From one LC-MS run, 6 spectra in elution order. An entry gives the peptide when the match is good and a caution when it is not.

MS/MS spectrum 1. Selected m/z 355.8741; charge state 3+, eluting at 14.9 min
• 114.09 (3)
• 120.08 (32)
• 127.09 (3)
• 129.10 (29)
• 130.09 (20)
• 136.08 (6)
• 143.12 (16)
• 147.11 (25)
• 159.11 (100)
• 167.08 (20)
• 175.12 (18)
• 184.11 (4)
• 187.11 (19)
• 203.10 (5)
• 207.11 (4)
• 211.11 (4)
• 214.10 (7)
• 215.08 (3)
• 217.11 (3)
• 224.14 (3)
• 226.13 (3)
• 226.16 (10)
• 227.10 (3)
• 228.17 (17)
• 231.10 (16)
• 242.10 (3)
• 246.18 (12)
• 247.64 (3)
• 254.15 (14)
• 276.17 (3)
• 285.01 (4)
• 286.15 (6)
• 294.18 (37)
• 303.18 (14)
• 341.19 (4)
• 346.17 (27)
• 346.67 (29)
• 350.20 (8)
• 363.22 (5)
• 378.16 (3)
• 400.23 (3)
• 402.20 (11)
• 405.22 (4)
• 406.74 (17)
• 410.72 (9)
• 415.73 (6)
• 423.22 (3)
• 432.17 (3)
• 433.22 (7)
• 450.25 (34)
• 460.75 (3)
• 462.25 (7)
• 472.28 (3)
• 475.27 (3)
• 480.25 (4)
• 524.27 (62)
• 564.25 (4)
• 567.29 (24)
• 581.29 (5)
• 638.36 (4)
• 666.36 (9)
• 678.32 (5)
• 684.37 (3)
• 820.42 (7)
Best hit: [Delta:H(2)C(2)]-VQSPRPEVK
Reliability: very likely
Other possibilities: none in contention
Mass error: +2.5 ppm | Bond coverage: 5 of 8 | Order taken from the database: V1-Q2, P4-R5, P6-E7
Peak assignments:
ion	m/z
y1+	147.11
y2+	246.18
y4+	472.28
y6++	363.22
y7++	406.74
b2+	254.15
b3+	341.19
b7+	820.42
b7++	410.72
y1-H2O+	129.10
y1-NH3+	130.09
y2-H2O+	228.17
y8-NH3++	462.25
b7-NH3++	402.20
a2+	226.16
prec-NH3+++	350.20

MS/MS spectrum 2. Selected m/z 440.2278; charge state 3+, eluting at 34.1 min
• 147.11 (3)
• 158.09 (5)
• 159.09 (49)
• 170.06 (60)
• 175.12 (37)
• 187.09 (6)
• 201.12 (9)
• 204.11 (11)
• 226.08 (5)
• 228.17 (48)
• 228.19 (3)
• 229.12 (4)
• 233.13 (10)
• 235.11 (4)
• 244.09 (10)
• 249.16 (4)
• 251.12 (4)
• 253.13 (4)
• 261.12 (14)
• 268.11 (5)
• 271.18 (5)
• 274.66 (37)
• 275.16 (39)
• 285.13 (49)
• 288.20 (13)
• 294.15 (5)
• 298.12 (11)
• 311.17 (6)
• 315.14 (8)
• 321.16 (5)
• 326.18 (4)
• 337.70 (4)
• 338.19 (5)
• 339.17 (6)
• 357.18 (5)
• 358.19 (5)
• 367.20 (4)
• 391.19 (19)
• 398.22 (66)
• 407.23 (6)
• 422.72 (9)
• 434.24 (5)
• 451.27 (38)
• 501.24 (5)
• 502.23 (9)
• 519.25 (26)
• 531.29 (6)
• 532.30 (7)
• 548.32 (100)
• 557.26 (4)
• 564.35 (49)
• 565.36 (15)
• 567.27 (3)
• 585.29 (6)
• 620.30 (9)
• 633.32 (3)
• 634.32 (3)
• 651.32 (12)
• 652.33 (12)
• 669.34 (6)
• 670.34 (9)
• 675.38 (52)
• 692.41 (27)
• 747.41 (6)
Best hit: ENIIDLTQTDR via the M+1 peak
Reliability: near certain
Other possibilities: none in contention
Formula: C54H92N16O22 | Bond coverage: 7 of 10 | Order taken from the database: E1-N2, I4-D5, T9-D10
Peak assignments:
ion	m/z
y1+	175.12
y3+	391.19
y4+	519.25
y5+	620.30
y6++	367.20
b2+	244.09
b3+	357.18
b5+	585.29
y1-NH3+	158.09
y4-H2O+	501.24
y4-NH3+	502.23
y4-H2O++	251.12
y6-H2O++	358.19
b2-H2O+	226.08
b3-H2O+	339.17
b5-H2O+	567.27

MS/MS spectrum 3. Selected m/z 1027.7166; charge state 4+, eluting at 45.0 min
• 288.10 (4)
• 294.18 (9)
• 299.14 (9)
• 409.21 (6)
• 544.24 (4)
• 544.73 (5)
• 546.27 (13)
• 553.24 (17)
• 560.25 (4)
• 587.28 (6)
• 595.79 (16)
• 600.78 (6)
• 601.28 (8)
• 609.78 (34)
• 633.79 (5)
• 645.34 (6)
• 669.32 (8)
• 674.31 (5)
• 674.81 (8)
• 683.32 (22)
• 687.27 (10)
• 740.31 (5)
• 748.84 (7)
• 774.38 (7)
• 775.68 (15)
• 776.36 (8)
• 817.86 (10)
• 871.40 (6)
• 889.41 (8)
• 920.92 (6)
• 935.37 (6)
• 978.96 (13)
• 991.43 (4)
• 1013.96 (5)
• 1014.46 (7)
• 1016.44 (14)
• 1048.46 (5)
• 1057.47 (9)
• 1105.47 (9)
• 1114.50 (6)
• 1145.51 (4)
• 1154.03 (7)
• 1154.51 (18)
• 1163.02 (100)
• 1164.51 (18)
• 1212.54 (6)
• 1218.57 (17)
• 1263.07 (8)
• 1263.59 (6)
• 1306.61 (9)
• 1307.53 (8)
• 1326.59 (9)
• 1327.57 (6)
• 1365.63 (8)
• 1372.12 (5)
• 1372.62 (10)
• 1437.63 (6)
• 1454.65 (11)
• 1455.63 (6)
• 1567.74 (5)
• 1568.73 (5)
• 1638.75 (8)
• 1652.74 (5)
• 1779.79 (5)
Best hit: AVGTMK[Carbamidomethyl]C[Carbamidomethyl]GENLFMSSIPNSWSDAIQNWHDEVHDFK
Reliability: likely
Other possibilities: AVGTMKC[Carbamidomethyl]GE[Carbamidomethyl]NLFMSSIPNSWSDAIQNWHDEVHDFK - long shot
These differ only in where the modification sits.
Peak assignments for the leading candidate:
ion	m/z
y2+	294.18
y3+	409.21
y4+	546.27
y6+	774.38
y7+	889.41
y9+	1212.54
y10+	1326.59
y11+	1454.65
y12+	1567.74
y13+	1638.75
y15++	920.92
y16++	1013.96
y17++	1057.47
y18++	1114.50
y19++	1163.02
y19+++	775.68
y21++	1263.07
y22++	1306.61
y22+++	871.40
y23++	1372.12
b6+	645.34
b9+	991.43
b10+	1105.47
b10++	553.24
b11+	1218.57
b11++	609.78
b12+	1365.63
b12++	683.32
b13++	748.84
y11-NH3+	1437.63
y17-H2O++	1048.46
y19-H2O++	1154.03
y19-NH3++	1154.51
b10-H2O++	544.24
b10-NH3++	544.73
b11-H2O++	600.78
b11-NH3++	601.28
b12-H2O++	674.31
b12-NH3++	674.81
b13-NH3++	740.31
b15-H2O+	1652.74
int(PNS)	299.14
int(PNSWSD)	687.27
y16++ isotope	1014.46
y23++ isotope	1372.62
y12+ isotope	1568.73

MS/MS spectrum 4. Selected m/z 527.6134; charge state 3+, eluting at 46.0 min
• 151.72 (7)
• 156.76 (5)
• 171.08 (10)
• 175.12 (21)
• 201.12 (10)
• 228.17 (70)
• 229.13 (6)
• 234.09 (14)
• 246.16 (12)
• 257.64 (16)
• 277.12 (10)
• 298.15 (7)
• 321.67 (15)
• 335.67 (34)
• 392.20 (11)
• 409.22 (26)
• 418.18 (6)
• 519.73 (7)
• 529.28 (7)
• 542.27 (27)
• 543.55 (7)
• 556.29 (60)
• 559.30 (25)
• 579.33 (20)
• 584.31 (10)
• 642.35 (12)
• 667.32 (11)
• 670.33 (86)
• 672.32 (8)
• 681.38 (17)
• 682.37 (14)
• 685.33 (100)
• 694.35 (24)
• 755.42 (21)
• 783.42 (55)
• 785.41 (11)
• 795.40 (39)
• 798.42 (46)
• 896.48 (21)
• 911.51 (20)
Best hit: [Delta:H(2)C(2)]-DRPFQLLEFYAR
Reliability: very likely
Other possibilities: none in contention
Mass error: +2.3 ppm | Bond coverage: 9 of 11 | Order taken from the database: D1-R2, P3-F4
Peak assignments:
ion	m/z
y1+	175.12
y2+	246.16
y3+	409.22
y4+	556.29
y5+	685.33
y6+	798.42
y7+	911.51
y10++	642.35
b2+	298.15
b4+	542.27
b5+	670.33
b5++	335.67
b6+	783.42
y2-NH3+	229.13
y3-NH3+	392.20
y5-H2O+	667.32
a6+	755.42
int(EF)	277.12

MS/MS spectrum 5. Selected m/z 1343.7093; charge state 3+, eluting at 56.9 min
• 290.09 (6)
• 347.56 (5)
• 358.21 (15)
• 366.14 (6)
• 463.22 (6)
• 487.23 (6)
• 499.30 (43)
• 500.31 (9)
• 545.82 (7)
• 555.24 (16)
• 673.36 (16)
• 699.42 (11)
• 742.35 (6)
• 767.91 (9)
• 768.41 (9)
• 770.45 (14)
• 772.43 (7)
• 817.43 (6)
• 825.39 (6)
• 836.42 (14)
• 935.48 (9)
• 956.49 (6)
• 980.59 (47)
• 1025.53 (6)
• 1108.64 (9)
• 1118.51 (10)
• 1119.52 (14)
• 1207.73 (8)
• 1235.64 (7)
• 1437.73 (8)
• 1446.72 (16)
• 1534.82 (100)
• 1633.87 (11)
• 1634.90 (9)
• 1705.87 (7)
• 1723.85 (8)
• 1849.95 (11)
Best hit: TWQAATTTLSASNLIYPIFVTDVPDDVQPIASLPGVAR via the M+1 peak
Reliability: very likely
Other possibilities: none in contention
Formula: C183H287N45O57 | Bond coverage: 12 of 37 | Order taken from the database: T1-A4, A5-T7, T8-L14, I15-V20, T21-D22, P24-D26, P29-I30, S32-L33, P34-R38
Peak assignments:
ion	m/z
y5+	499.30
y7+	699.42
y8+	770.45
y10+	980.59
y11+	1108.64
y12+	1207.73
y15+	1534.82
y15++	767.91
y16+	1633.87
y16++	817.43
y18+	1849.95
y31++	1634.90
b4+	487.23
b14+	1446.72
y11-H2O++	545.82
b7-H2O+	742.35
b9-H2O+	956.49
b16-NH3+	1705.87
int(PIF)	358.21
int(FVTD)	463.22
int(PDDVQ)	555.24
int(PIFVTD)	673.36
y15++ isotope	768.41

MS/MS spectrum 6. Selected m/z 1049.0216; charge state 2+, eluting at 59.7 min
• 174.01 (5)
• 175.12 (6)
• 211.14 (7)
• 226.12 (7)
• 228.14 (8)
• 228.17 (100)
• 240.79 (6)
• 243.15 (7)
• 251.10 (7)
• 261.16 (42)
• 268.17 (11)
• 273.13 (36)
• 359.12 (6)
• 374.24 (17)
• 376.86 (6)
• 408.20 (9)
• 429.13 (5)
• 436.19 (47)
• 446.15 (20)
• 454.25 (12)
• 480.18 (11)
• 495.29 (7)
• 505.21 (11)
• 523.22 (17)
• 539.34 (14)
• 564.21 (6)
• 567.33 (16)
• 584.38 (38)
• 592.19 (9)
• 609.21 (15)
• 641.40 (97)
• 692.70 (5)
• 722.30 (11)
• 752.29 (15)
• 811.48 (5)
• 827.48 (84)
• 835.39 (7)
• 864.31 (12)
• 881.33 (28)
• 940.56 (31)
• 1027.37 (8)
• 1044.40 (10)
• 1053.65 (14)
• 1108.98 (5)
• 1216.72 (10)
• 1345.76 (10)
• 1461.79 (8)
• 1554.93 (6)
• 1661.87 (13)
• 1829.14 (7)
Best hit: [Formyl]-MLYSNDEYLIWGPLINK
Reliability: very likely
Other possibilities: none in contention
Formula: C98H145N21O28S | Mass error: -0.1 ppm | Bond coverage: 12 of 16 | Order taken from the database: M1-L2, N5-D6, P13-L14, N16-K17
Peak assignments:
ion	m/z
y2+	261.16
y3+	374.24
y5+	584.38
y6+	641.40
y7+	827.48
y8+	940.56
y9+	1053.65
y10+	1216.72
y11+	1345.76
y14+	1661.87
b2+	273.13
b3+	436.19
b4+	523.22
b6+	752.29
b7+	881.33
b8+	1044.40
y2-H2O+	243.15
b4-H2O+	505.21
b7-NH3+	864.31
b8-NH3+	1027.37
a3+	408.20
int(PL)	211.14
int(YS)	251.10
int(GPL)	268.17
int(NDE)	359.12
int(SNDE)	446.15
int(IWGP)	454.25
int(YSND)	480.18

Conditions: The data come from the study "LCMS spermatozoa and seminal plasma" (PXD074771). The sample was prepared from Equus caballus. Experimental condition: material: seminal plasma. Proteolysis was carried out with trypsin. The instrument in this experiment was Q Exactive HF; ions were fragmented by HCD.